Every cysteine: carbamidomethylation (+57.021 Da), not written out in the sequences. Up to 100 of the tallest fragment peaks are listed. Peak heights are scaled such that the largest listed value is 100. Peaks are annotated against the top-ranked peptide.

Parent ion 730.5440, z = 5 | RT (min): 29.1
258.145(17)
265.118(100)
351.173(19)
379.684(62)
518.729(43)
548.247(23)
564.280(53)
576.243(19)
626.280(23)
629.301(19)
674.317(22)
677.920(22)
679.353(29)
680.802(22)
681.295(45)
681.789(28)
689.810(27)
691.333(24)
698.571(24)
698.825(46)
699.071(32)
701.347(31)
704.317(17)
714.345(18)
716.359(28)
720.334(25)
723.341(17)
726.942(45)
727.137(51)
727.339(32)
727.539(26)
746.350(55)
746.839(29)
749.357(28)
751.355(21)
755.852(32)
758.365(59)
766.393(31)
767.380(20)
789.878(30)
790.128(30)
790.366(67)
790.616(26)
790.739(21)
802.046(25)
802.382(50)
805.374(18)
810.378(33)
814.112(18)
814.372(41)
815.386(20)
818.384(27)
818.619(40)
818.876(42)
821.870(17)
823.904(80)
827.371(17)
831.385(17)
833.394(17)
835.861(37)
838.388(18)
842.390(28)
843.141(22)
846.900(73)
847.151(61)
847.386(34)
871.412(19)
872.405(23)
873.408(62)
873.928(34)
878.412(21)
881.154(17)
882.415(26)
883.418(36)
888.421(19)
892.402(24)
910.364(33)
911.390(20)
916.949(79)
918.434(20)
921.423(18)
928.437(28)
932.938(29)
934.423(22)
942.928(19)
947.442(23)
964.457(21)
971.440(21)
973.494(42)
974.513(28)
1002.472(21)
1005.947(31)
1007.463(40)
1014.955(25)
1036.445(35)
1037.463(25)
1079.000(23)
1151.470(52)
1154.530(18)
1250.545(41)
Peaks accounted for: 564.280 -> y4 | 701.347 -> y5 | 351.173 -> y5++ | 758.365 -> y6 | 379.684 -> y6++ | 1036.445 -> y8 | 518.729 -> y8++ | 1151.470 -> y9 | 576.243 -> y9++ | 1250.545 -> y10 | 689.810 -> y11++ | 746.350 -> y12++ | 882.415 -> y15++ | 932.938 -> y16++ | 265.118 -> b2 | 629.301 -> b5 | 720.334 -> b11++ | 755.852 -> b12++ | 835.861 -> b13++ | 892.402 -> b14++ | 942.928 -> b15++ | 971.440 -> b16++ | 1014.955 -> b17++ | 1079.000 -> b18++ | 871.412 -> b22+++ | 258.145 -> y2-H2O | 680.802 -> y11-H2O++ | 681.295 -> y11-NH3++ | 873.408 -> y15-H2O++ | 746.839 -> b12-H2O++ | 934.423 -> b15-NH3++ | 1005.947 -> b17-H2O++ | 726.942 -> parent-NH3^5 | 727.137 -> parent-NH3^5 iso1 | 727.339 -> parent-NH3^5 iso2 | 727.539 -> parent-NH3^5 iso3
Leading candidate: TYLNHCELHRDACLTGSKIQVDYDGHCKEK as its M+1 isotope (0.90)
PTMs: only the fixed ones
Monoisotopic mass: 3646.6715 Da
Explained intensity: 40%
Backbone bonds with an ion: 17 of 29
Protein match: Follistatin-related protein 1 (FSTL1, Q12841)
Neutral mass: 3647.684 Da (M+1 peak)
Stretches of unproven order: T1-Y2, L3-H5, C6-D11, Y23-D24, C27-K30

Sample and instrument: In terms of species, the sample is from Homo sapiens. Experimental condition: strain: primary adipose-derived stem cells; medium: StemPro E8 serum- and albumin-free medium; time: 24 h preconditioning; method: nanoUPLC C18 reversed phase, Q Exactive Plus, positive mode, label-free. Proteins were digested with trypsin. Fragmentation: HCD.